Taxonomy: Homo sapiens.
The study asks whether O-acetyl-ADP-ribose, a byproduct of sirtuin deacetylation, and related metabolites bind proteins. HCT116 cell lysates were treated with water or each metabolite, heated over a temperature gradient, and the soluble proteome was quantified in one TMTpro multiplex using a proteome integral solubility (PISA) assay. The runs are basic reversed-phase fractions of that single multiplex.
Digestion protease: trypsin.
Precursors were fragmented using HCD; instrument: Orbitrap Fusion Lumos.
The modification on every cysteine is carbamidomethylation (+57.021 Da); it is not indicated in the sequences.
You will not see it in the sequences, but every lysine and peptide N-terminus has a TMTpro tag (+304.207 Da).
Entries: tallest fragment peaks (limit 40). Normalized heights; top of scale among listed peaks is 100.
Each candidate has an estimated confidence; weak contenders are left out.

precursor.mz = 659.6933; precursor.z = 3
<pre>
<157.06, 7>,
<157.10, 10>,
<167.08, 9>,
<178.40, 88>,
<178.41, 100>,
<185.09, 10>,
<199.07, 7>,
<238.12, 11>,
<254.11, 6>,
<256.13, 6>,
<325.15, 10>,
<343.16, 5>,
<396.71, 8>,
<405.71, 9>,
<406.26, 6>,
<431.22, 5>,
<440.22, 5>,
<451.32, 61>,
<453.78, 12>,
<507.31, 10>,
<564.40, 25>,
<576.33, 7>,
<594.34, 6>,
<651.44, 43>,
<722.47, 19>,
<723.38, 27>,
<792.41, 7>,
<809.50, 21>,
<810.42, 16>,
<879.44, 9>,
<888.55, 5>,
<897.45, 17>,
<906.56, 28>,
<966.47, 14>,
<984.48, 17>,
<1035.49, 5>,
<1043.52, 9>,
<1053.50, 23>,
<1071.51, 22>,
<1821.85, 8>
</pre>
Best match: TTSESSSSPSASLK
Probability: 99%
Alternatives: none close
Elemental formula: C70[13C]14H143N17[15N]4O32; Calculated mass: 1976.0559 Da; Share of listed intensity explained: 64%; Bond coverage: 13 of 13; Source protein: Integrator complex subunit 12 (INTS12, Q96CB8); Protein positions: 420-433; Measured neutral mass: 1976.058 Da; Order not fixed by the main ion series: none
Annotation: SP-CO internal at 157.10, SP-H2O internal at 167.08, SP internal at 185.09, PSA-H2O internal at 238.12, PSA internal at 256.13, SPSA internal at 343.16, b(1)+ at 406.26, y(1)+ at 451.32, y(6)++ at 453.78, b(2)+ at 507.31, y(2)+ at 564.40, b(3)-H2O+ at 576.33, b(3)+ at 594.34, y(3)+ at 651.44, y(4)+ at 722.47, b(4)+ at 723.38, b(5)-H2O+ at 792.41, y(5)+ at 809.50, b(5)+ at 810.42, b(6)-H2O+ at 879.44, y(6)-H2O+ at 888.55, b(6)+ at 897.45, y(6)+ at 906.56, b(7)-H2O+ at 966.47, b(7)+ at 984.48, a(8)+ at 1043.52, b(8)-H2O+ at 1053.50, b(8)+ at 1071.51